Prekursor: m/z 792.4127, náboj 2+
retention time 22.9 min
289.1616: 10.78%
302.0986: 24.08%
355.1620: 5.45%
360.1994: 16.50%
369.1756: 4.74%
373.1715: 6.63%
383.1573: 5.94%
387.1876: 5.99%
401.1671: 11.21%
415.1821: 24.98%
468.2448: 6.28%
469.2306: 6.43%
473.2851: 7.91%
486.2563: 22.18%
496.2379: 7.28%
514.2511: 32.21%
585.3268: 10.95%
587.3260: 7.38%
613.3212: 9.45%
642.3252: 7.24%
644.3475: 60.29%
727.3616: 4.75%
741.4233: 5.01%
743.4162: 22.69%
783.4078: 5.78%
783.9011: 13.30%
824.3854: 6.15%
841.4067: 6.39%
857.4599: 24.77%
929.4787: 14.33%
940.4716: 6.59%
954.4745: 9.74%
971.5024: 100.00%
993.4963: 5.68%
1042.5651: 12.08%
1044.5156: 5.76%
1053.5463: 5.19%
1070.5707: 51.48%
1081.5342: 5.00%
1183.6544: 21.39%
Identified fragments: y2 +NR = 289.1616 | y3 +A = 360.1994 | y4 +L = 473.2851 | y5 +N = 587.3260 | y6 +G = 644.3475 | y7 +V = 743.4162 | y8 +N = 857.4599 | y9 +N = 971.5024 | y9++ = 486.2563 | y10 +V = 1070.5707 | y11 +L = 1183.6544 | b4 = 401.1671 | b5 +L = 514.2511 | b6 +V = 613.3212 | b7 +N = 727.3616 | b8 +N = 841.4067 | b9 +V = 940.4716 | y9-NH3 = 954.4745 | y10-NH3 = 1053.5463 | b4-H2O = 383.1573 | b5-H2O = 496.2379 | b8-NH3 = 824.3854 | a4 = 373.1715 | a6 = 585.3268 | prec-H2O++ = 783.4078 | prec-NH3++ = 783.9011 | internal N[Deamidated]GE = 302.0986 | internal N[Deamidated]GEL = 415.1821
Top candidate: VN[Deamidated]GELVNNVGNLANR
Posterior probability: 0.95
Other contenders: none
Modifications: deamidation on N2 | Formula: C65H110N22O24 | Calculated monoisotopic mass: 1582.8063 Da | Explained intensity: 86% | Cleavages seen: 10 of 14 | Protein: Methionine--tRNA ligase (metG, Q1D8K2) | Position in protein: 380-394 | Residues the ladder does not order: V1-E4, N14-R15

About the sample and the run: The sample is from Myxococcus xanthus DK 1622. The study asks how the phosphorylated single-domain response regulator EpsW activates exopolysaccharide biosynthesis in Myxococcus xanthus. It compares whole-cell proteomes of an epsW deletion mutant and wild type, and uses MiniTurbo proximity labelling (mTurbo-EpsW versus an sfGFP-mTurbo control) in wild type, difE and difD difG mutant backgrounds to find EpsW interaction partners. Experimental condition: strain: DK1622 background; material: cells. enzyme=trypsin. Instrument: Orbitrap Exploris 480 (fragmentation by HCD).